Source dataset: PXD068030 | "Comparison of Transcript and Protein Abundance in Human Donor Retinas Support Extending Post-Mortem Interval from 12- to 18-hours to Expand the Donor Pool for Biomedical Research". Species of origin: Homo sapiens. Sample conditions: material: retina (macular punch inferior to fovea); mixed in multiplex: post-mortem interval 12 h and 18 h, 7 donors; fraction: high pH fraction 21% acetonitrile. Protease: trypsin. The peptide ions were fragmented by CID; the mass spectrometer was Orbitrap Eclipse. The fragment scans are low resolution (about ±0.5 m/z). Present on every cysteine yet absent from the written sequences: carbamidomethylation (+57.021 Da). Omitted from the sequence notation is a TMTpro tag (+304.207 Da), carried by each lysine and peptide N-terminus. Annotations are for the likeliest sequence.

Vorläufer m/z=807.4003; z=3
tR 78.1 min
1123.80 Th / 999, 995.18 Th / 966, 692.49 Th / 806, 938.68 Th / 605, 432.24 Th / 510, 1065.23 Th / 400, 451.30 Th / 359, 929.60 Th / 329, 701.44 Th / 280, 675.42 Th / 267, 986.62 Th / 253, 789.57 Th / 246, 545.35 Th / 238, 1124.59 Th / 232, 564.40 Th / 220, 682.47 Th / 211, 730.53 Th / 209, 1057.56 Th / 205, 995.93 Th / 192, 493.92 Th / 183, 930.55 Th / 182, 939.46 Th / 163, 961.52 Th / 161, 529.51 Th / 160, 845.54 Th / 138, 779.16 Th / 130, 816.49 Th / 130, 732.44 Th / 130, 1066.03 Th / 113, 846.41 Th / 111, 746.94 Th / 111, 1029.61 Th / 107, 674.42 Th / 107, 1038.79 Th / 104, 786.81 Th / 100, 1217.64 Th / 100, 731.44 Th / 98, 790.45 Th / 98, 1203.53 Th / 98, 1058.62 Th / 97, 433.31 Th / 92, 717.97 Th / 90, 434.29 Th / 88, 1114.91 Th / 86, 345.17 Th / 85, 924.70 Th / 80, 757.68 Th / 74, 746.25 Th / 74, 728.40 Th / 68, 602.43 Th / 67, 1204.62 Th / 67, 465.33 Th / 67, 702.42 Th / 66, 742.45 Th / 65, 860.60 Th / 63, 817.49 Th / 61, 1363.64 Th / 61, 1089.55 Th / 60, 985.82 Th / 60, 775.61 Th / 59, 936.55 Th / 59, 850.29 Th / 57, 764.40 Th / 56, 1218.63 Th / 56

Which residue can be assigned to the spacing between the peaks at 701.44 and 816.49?
They sit 115.05 apart, and that matches aspartate (D) (residue mass 115.03).

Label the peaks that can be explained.
- 345.17: y_3
- 432.24: y_4
- 433.31: y_4 isotope
- 465.33: b_6++
- 493.92: b_7++
- 529.51: b_8++
- 545.35: y_5
- 602.43: y_10++
- 682.47: y_11++
- 701.44: b_4
- 702.42: b_4 isotope
- 717.97: y_12++
- 730.53: b_11++
- 731.44: y_6
- 746.25: y_13++
- 816.49: b_5
- 817.49: b_5 isotope
- 845.54: b_13++
- 860.60: y_15++
- 929.60: b_6 or b_14-H2O++
- 938.68: b_14++
- 961.52: y_8
- 986.62: b_7
- 995.18: b_15++
- 1029.61: a_8 or b_16-H2O++
- 1038.79: b_16++
- 1057.56: b_8
- 1058.62: b_8 isotope
- 1065.23: b_17-H2O++
- 1089.55: y_9
- 1123.80: b_18++
- 1203.53: y_10
- 1204.62: y_10 isotope
- 1217.64: b_9
- 1218.63: b_9 isotope
- 1363.64: y_11

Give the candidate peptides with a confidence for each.
1) EGPIDLGACNQDDWISAVR 99%

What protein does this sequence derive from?
Ubiquitin carboxyl-terminal hydrolase isozyme L5 (UCHL5, Q9Y5K5), residues 183 to 201.

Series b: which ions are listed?
b4, b5, b6, b7, b8, b9, b11, b13, b14, b15, b16 and b18.